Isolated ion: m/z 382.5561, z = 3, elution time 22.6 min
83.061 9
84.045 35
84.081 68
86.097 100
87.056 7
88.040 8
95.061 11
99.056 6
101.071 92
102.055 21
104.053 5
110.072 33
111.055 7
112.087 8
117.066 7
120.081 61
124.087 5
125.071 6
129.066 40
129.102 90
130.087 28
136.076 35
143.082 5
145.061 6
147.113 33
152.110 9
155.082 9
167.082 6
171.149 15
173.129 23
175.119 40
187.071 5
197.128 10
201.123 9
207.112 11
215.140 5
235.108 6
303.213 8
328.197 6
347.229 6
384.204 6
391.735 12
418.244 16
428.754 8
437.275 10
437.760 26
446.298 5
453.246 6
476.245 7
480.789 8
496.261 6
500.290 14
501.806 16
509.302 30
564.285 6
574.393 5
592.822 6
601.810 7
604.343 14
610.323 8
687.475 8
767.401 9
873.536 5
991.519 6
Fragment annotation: 147.113 y1 +K; 347.229 y3 +TV; 446.298 y4 +V; 574.393 y5 +K; 687.475 y6 +L; 873.536 y8 +GE; 437.275 y8++; 480.789 y9++ +S; 509.302 y10++ +G; 129.066 b2 +GA; 129.102 y1-H2O; 130.087 y1-NH3; 215.140 y4-NH3++; 500.290 y10-H2O++; 111.055 b2-H2O; 101.071 a2; 84.045 Imm-E-H2O; 84.081 Imm-K-NH3; 86.097 Imm-L/I; 102.055 Imm-E
Best match: GAGSGELKVTVK
How sure: 0.99
PTMs: none | Molecular formula: C49H88N14O17 | Calculated mass: 1144.6452 Da | Matched intensity: 54% | Bonds covered: 8 of 11

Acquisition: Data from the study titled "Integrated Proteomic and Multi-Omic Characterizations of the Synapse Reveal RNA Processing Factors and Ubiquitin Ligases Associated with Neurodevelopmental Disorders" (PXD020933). Organisms in this study: Homo sapiens and Mus musculus. Enzyme used for proteolysis: trypsin. Recorded with HCD fragmentation (instrument: Q Exactive).